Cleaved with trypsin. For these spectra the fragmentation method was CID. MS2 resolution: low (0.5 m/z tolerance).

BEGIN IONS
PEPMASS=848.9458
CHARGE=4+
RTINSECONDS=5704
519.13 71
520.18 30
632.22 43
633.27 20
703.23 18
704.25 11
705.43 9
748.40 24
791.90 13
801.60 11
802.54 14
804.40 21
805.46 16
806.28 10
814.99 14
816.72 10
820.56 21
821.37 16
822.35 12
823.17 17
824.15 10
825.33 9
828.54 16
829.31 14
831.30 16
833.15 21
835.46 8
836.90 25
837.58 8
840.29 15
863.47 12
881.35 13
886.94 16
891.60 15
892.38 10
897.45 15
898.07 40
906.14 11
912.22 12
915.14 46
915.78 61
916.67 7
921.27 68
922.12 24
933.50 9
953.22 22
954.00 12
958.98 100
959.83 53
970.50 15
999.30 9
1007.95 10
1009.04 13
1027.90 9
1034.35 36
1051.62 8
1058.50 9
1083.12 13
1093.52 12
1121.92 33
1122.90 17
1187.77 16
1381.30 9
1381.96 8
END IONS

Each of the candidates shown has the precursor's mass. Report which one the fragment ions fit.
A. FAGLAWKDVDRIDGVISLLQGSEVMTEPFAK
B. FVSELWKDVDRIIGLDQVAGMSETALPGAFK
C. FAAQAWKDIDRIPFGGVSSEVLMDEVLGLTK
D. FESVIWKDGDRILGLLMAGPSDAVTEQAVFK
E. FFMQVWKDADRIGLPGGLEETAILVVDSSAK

Chosen: B (FVSELWKDVDRIIGLDQVAGMSETALPGAFK). Ion matches (b and y): 11 for A, 24 for B, 6 for C, 9 for D and 4 for E.

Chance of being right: 99%
Explained peaks: 519.13 = y5 | 520.18 = y5 iso1 | 632.22 = y6 | 633.27 = y6 iso1 | 703.23 = y7 | 801.60 = b13(2+) | 804.40 = y8 | 921.27 = b25(3+) | 933.50 = y9 | 958.98 = b26(3+) | 1007.95 = b17(2+) | 1121.92 = b20(2+) | 1381.30 = b25(2+)